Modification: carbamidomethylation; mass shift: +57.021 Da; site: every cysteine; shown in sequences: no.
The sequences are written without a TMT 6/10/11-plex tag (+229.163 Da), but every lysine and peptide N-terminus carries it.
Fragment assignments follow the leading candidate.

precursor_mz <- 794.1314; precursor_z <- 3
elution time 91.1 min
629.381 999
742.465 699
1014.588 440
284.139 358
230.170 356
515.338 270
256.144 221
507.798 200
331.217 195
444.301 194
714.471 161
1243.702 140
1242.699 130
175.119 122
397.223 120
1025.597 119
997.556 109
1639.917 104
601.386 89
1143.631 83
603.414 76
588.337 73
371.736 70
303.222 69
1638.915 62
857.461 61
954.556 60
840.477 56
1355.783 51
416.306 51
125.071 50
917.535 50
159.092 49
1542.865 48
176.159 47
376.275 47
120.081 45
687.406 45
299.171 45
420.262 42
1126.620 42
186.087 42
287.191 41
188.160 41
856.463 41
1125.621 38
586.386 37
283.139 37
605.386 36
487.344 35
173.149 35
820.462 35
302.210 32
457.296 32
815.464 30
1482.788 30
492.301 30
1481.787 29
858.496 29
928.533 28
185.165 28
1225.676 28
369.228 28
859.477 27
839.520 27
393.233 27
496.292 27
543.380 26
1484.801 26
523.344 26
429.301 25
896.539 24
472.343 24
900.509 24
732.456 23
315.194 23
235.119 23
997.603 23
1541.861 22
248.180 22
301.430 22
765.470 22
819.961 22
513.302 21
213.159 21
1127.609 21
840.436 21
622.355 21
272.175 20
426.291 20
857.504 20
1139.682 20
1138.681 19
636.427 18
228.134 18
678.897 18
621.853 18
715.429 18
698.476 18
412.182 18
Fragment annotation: 175.119 y1 +R, 603.414 y3 +AK, 302.210 y3++, 732.456 y4 +E, 917.535 y6 +GQ, 1014.588 y7 +P, 507.798 y7++, 1143.631 y8 +E, 1242.699 y9 +V, 621.853 y9++, 1355.783 y10 +I, 1541.861 y11 +W, 1638.915 y12 +P, 819.961 y12++, 331.217 b1 +T, 444.301 b2 +L, 515.338 b3 +A, 629.381 b4 +N, 742.465 b5 +L, 839.520 b6 +P, 1025.597 b7 +W, 1138.681 b8 +I, 586.386 y3-NH3, 715.429 y4-NH3, 900.509 y6-NH3, 997.556 y7-NH3, 1125.621 y8-H2O, 1225.676 y9-NH3, 426.291 b2-H2O, 303.222 a1, 416.306 a2, 487.344 a3, 601.386 a4, 714.471 a5, 997.603 a7, 185.165 internal-IV-CO, 186.087 internal-AN, 213.159 internal-IV, 228.134 internal-NL, 256.144 internal-PW-CO, 283.139 internal-PGQ, 284.139 internal-PW, 299.171 internal-LAN, 397.223 internal-LPW, 412.182 internal-EPGQ, 429.301 internal-AK, 496.292 internal-PWIV, 840.477 internal-PGQEAK, 159.092 Imm-W, 230.170 cleaved tag, 622.355 y9++ 13C, 820.462 y12++ 13C, 1126.620 y8-H2O 13C, 1139.682 b8 13C, 1243.702 y9 13C, 1639.917 y12 13C
ID: TLANLPWIVEPGQEAKR
Reliability: high
Modifications: only the fixed ones; Calculated monoisotopic mass: 2379.3680 Da; Precursor mass error: +1.8 ppm; Backbone bonds with an ion: 14 of 16; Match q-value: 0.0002; Source protein: Ankyrin repeat and sterile alpha motif domain-containing protein 1B (Anks1b, Q8BIZ1); Position in protein: 1232-1248; Stretches of unproven order: G12-Q13, A15-K16

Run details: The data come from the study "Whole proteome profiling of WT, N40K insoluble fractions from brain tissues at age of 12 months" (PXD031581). Sampled organism(s): Mus musculus. Recorded for this sample: run type: fraction series; material: hippocampus; time: 12 months of age; extract: RIPA-insoluble fraction (8 M urea, 2% SDS); tmt mix: wild type and N40K transgenic; fraction: 28. The protein sample was treated with trypsin for digestion. The mass spectrometer used was Q Exactive HF, with HCD as the fragmentation method.